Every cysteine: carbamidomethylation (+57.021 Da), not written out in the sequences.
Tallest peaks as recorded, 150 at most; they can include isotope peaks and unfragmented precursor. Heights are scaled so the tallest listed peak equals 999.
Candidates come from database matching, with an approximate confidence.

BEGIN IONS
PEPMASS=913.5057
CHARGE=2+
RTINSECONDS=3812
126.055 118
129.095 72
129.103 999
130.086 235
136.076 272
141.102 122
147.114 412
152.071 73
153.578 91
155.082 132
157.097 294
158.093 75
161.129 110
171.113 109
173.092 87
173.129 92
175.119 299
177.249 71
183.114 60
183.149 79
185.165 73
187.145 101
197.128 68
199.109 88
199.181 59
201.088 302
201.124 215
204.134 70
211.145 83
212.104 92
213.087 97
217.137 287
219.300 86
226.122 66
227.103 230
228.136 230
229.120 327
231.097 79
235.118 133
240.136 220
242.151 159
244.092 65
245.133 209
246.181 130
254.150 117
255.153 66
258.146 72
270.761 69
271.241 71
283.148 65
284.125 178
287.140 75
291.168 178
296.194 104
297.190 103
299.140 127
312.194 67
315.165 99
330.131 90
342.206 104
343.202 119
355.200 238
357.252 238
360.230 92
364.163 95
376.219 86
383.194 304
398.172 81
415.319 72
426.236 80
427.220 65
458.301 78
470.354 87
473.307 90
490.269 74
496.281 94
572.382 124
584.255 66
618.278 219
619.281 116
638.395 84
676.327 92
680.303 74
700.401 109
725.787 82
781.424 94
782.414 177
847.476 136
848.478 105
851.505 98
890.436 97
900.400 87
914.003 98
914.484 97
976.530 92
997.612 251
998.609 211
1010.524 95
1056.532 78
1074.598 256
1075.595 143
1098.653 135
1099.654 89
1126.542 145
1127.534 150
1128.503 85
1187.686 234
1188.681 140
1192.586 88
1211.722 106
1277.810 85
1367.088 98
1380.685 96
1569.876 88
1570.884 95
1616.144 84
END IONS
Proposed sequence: GVAEEELTPAKEVLNVK [99%]
Modifications: none
Calculated mass: 1824.9833 Da
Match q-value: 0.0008
Organism: Kuenenia stuttgartiensis
Precursor neutral mass: 1824.997 Da
Annotated peaks: 129.103 is a2; 130.086 is y1-17; 147.114 is y1; 157.097 is b2; 228.136 is b3; 246.181 is y2; 297.190 is int(PAK); 312.194 is int(LTP); 330.131 is int(AEE); 342.206 is int(EVL); 343.202 is y3-17; 360.230 is y3; 426.236 is int(PAKE); 473.307 is y4; 572.382 is y5; 782.414 is b15-17^2+; 997.612 is y9; 998.609 is y9 isotope; 1098.653 is y10; 1099.654 is y10 isotope; 1211.722 is y11

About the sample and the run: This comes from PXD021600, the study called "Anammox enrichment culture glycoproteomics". Species listed for the study: Candidatus Kuenenia stuttgartensis and Candidatus Brocadia sapporoensis. Sample details: material: enrichment culture biomass. Proteolysis was carried out with trypsin. Which instrument and fragmentation? Q Exactive and HCD.